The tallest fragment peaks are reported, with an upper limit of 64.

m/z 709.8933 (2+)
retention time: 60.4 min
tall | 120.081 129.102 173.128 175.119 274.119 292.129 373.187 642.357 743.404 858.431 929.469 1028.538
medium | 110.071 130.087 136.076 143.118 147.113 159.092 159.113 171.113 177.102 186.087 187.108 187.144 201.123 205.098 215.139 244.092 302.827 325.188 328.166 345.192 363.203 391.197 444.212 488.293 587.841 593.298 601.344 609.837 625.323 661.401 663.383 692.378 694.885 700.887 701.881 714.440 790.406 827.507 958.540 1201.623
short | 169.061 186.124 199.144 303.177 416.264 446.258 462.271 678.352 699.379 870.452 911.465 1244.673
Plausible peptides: {"SINEMLLSRLSR": 0.90}
PTMs: none | Formula: C59H107N19O19S | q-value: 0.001 | Species: Mus musculus | Order not fixed by the main ion series: S1-I2, N3-E4, M5-S11
Peak annotations:
175.119	y1
488.293	y8^2
609.837	y10^2
201.123	b2
444.212	b4
1244.673	b11
601.344	y5-NH3
827.507	y7-NH3
173.128	a2
700.887	parent-H2O^2
Probably co-isolated: GFSVVADTPELQR (2+, m/z 709.87): b2 205.098, b3 292.129, y2 303.177, b4 391.197, y3 416.264, y5 642.357, y6 743.404, y7 858.431, y8 929.469, y9 1028.538

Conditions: Sample from Mus musculus. Experimental condition: strain: NRAS-mutated mouse melanoma cells; material: cultured melanoma cells; medium: HAM F-12 with 10% fetal bovine serum; extract: anti-ARAF immunoprecipitation, on-bead tryptic digest. The proteins underwent trypsin digestion. Fragmentation was carried out by HCD, with Q Exactive HF-X as the instrument.